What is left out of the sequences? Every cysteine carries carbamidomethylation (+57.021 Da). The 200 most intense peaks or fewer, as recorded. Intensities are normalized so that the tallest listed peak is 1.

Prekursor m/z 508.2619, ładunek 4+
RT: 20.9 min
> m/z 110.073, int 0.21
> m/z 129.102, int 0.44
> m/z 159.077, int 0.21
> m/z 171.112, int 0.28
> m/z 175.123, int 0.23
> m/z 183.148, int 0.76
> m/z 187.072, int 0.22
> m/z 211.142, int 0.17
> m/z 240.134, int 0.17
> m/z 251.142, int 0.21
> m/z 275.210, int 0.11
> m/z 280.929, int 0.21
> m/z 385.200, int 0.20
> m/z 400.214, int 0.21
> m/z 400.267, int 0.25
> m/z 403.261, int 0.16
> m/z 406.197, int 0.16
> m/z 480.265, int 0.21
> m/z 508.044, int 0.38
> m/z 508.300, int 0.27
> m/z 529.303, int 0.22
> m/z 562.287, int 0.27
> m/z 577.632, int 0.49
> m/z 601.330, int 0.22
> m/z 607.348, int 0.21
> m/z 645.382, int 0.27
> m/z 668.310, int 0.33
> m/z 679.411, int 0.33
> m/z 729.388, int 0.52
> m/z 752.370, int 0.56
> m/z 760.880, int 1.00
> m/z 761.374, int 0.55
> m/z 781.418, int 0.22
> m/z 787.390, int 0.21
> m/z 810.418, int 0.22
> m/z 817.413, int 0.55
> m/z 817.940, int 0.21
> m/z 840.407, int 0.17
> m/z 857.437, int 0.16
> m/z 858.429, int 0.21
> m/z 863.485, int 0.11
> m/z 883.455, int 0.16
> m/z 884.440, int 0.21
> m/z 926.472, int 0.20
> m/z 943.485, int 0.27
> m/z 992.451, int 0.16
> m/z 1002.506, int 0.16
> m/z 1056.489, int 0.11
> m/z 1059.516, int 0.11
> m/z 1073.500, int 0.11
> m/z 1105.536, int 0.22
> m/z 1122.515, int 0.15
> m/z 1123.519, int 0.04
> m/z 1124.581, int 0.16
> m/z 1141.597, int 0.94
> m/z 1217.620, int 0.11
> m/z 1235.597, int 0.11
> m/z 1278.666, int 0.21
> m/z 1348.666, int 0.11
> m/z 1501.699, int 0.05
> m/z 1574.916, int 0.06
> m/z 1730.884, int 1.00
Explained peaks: 400.267 = y3, 529.303 = y4, 729.388 = y6, 858.429 = y7, 1278.666 = y10, 760.880 = y12++, 817.413 = y13++, 1730.884 = y14, 577.632 = y14+++, 171.112 = b2, 1501.699 = b13, 129.102 = y1-H2O, 840.407 = y7-H2O, 1105.536 = y9-NH3, 752.370 = y12-NH3++, 857.437 = y14-NH3++
Interpretation: LGEPIQNRYTEAEERPK - 0.99
PTMs: none
Chemical formula: C87H140N26O30
Precursor error: -2.2 ppm
Order taken from the database: L1-G2, Q6-N7, R8-T10, A12-E13, R15-K17

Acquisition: The sample was prepared from Cyprinus carpio. Conditions of this sample: material: skin mucus; treatment: Ichthyophthirius multifiliis exposure by cohabitation; time: 9 days post-exposure; group: exposed 9 days. Enzymatic digestion was performed using trypsin. Measurements were performed with TripleTOF 5600 as the instrument.